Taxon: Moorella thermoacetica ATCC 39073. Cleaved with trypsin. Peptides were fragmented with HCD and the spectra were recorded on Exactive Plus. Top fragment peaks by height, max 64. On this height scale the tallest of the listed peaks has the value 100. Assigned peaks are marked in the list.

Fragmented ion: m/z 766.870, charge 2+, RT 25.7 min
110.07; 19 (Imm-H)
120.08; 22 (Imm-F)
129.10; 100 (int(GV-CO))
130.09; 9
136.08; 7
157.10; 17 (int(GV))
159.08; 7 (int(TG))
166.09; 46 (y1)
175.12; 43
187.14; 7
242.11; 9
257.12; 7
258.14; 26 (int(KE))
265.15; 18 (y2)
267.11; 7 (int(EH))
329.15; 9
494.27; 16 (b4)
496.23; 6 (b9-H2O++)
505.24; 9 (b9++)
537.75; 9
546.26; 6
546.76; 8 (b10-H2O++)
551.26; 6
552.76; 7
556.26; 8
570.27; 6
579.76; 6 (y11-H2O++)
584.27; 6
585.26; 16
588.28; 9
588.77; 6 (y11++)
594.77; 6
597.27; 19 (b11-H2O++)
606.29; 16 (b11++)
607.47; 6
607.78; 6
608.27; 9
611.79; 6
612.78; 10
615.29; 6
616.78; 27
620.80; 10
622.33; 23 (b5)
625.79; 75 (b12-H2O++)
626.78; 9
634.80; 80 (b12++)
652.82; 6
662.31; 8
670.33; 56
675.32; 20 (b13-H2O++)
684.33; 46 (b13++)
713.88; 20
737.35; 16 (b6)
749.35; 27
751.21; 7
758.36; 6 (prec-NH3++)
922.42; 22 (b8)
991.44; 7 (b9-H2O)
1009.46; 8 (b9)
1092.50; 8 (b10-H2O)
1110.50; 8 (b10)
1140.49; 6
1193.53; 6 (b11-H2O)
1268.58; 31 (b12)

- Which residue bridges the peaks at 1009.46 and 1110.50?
  Delta = 101.04; match: threonine (T) (residue mass 101.05).

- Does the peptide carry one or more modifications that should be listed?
  Nope.

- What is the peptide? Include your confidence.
  1) VKEHQDGQSTTGVF, probability 0.98

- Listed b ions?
  b4, b5, b6, b8, b9, b10, b11, b12 and b13.

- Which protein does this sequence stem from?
  Cobalamin B12-binding protein (Moth_1447, Q2RII2), residues 543 to 556; number of other genes with the same peptide: 2.

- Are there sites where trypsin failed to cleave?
  Cleavage did not occur after K2; the total is 1.

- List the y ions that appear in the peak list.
  y1, y2 and y11.